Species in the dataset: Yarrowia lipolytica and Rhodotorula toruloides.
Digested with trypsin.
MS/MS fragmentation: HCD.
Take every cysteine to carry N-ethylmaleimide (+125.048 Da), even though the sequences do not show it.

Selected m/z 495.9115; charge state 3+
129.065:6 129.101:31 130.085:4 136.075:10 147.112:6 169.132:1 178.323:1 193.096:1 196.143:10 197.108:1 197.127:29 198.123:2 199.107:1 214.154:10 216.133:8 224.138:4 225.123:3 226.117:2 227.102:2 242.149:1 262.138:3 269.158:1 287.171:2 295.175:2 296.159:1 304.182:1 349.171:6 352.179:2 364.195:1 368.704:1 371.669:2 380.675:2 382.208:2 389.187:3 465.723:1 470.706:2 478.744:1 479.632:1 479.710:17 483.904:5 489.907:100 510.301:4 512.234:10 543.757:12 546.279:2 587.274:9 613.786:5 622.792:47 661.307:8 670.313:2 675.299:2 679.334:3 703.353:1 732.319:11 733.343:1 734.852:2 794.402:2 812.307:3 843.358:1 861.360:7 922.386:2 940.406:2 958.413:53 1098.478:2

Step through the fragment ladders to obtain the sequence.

Precursor m/z 495.9115 at 3+ works out to 1484.713 Da neutral mass.

From the C-terminus, the y series, with water plus one proton (19.018) as its origin:
y1 147.112: +128.094 = K
y2 262.138: +115.026 = D
y3 349.171: +87.033 = S
y4 512.234: +163.063 = Y
y5 675.299: +163.065 = Y
y6 732.319: +57.020 = G
y7 861.360: +129.041 = E
y8 958.413: +97.053 = P
Last y ion to whole peptide (MH+): 527.31 = an unread stretch

Together the steps give <527.31>PEGYYSDK, with each open stretch written as its mass.

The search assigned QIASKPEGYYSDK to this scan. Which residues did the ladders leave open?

The gap of 527.31 is QIASK, calculated 527.307.
Its calculated mass is 1484.715 Da, and the precursor gives 1484.713.

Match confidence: 99%
What each peak is: 129.101 y1-H2O, 130.085 y1-NH3, 136.075 imm. Y, 147.112 y1, 198.123 internal SK-H2O, 199.107 internal PE-CO, 214.154 a2, 216.133 internal SK, 224.138 b2-H2O, 225.123 b2-NH3, 227.102 internal PE, 242.149 b2, 262.138 y2, 269.158 internal ASK-H2O, 287.171 internal ASK, 295.175 b3-H2O, 296.159 b3-NH3, 304.182 b6-H2O(2+), 349.171 y3, 368.704 b7-H2O(2+), 382.208 b4-H2O, 470.706 y8-H2O(2+), 478.744 b9-H2O(2+), 479.710 y8(2+), 489.907 p-H2O(3+), 510.301 b5-H2O, 512.234 y4, 543.757 y9(2+), 587.274 y10(2+), 613.786 y11-H2O(2+), 622.792 y11(2+), 661.307 b12-H2O(2+), 670.313 b12(2+), 675.299 y5, 679.334 y12(2+), 732.319 y6, 794.402 b8-NH3, 843.358 y7-H2O, 861.360 y7, 940.406 y8-H2O, 958.413 y8